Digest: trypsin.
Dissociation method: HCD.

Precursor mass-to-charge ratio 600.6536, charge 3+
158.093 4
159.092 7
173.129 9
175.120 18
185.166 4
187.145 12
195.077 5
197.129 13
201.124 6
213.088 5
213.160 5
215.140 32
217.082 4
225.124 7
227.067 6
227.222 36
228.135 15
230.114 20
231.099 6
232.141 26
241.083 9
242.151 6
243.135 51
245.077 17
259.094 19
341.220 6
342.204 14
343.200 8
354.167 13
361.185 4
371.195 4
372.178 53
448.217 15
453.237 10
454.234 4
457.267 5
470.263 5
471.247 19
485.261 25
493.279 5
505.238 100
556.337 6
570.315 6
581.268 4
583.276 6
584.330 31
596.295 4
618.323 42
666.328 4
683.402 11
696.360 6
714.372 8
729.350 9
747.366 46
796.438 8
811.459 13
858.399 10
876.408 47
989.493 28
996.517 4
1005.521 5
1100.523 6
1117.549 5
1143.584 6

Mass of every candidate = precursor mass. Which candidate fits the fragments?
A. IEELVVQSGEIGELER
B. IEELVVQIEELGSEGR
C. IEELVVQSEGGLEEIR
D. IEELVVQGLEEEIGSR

B. Per candidate, the matched b and y ions number 9 for A, 16 for B, 9 for C and 9 for D.

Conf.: 0.99
Annotated peaks:
175.120,y1
232.141,y2
361.185,y3
448.217,y4
505.238,y5
618.323,y6
747.366,y7
876.408,y8
989.493,y9
1117.549,y10
243.135,b2
372.178,b3
485.261,b4
584.330,b5
683.402,b6
811.459,b7
158.093,y1-NH3
729.350,y7-H2O
858.399,y8-H2O
1100.523,y10-NH3
225.124,b2-H2O
354.167,b3-H2O
215.140,a2
457.267,a4
556.337,a5
185.166,int LV-CO
213.160,int LV
217.082,int SE
228.135,int VQ
231.099,int EE-CO
241.083,int EE-H2O
242.151,int QI
259.094,int EE
341.220,int VQI
342.204,int ELV
371.195,int QIE
470.263,int VQIE
471.247,int EELV